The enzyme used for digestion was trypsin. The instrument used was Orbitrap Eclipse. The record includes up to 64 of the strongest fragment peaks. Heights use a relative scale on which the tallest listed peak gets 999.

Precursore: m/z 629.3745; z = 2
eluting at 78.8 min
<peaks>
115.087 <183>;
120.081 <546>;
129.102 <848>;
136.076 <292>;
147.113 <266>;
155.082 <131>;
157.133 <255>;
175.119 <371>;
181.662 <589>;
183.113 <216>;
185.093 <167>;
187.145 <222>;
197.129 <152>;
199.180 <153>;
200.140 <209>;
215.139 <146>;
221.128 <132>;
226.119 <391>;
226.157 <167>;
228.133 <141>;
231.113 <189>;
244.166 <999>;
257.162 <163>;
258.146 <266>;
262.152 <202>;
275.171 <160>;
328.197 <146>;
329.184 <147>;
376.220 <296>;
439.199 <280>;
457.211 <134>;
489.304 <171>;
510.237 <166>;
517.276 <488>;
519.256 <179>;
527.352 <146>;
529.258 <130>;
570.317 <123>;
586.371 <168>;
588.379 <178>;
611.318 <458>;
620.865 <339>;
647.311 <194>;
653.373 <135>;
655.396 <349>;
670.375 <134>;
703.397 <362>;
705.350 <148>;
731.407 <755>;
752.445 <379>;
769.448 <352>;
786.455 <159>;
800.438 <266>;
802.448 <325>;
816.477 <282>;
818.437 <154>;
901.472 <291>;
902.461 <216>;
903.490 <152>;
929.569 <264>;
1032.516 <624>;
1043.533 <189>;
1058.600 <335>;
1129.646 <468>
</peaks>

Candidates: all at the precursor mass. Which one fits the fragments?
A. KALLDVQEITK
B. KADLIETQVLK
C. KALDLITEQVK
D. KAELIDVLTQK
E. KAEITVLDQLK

D. Per candidate, the matched b and y ions number 4 for A, 6 for B, 4 for C, 14 for D and 7 for E.

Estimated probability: 99%
Peak labels: y1-H2O at 129.10 | y1 at 147.11 | b2-NH3 at 183.11 | b2 at 200.14 | y2-H2O at 257.16 | y2-NH3 at 258.15 | y2 at 275.17 | b3 at 329.18 | y3 at 376.22 | y4 at 489.30 | y5 at 588.38 | precursor-NH3++ at 620.87 | b6 at 670.38 | y6 at 703.40 | b7 at 769.45 | y7 at 816.48 | y8 at 929.57 | y9 at 1058.60 | y10 at 1129.65